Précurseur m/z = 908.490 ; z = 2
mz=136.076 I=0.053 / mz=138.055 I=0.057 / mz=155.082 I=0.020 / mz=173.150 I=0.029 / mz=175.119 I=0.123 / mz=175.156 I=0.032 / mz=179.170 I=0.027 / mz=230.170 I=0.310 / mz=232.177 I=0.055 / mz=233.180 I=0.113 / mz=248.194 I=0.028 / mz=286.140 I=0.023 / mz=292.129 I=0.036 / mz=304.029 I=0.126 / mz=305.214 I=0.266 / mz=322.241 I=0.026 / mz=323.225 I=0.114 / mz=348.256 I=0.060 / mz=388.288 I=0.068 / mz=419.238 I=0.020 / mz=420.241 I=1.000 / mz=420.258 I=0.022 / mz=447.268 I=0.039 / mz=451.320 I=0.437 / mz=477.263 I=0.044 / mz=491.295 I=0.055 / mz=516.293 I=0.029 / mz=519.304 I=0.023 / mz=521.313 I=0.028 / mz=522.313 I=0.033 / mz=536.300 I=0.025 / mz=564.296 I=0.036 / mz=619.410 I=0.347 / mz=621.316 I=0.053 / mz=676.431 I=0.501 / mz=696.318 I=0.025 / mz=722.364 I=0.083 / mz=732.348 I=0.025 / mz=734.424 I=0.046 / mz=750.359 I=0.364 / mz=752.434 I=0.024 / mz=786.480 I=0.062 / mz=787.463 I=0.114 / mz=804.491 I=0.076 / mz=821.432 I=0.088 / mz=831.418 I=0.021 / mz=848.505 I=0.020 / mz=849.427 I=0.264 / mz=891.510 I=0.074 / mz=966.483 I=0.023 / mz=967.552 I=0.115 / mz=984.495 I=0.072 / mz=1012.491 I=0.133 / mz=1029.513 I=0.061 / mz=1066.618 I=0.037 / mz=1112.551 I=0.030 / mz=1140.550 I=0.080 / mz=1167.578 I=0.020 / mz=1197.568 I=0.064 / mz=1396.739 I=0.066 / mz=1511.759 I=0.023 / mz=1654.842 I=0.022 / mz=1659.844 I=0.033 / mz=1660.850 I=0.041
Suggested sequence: (tmtpro)-N(deam)GSGEVYQGPAK(tmtpro)
Confidence: firm
Intensity explained: 70%
Marked peaks:
- imm. Y, 136.076
- internal GP, 155.082
- internal GEV, 286.140
- internal YQ, 292.129
- intact tag, 305.214
- b1, 420.241
- y1, 451.320
- b2, 477.263
- a3, 536.300
- b3, 564.296
- y3, 619.410
- b4, 621.316
- y4, 676.431
- a5, 722.364
- b5-H2O, 732.348
- b5, 750.359
- y5-NH3, 787.463
- y5, 804.491
- a6, 821.432
- b6-H2O, 831.418
- b6, 849.427
- y6, 967.552
- a7, 984.495
- b7, 1012.491
- y7, 1066.618
- a8, 1112.551
- b8, 1140.550
- b9, 1197.568
- y11, 1396.739

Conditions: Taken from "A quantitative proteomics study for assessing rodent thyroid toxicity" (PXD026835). The sample was prepared from Rattus norvegicus. Experimental condition: strain: Wistar (RjHan:WI), male; material: liver; fraction: 2. The protease used was trypsin. Spectra from Q Exactive HF, fragmentation method HCD.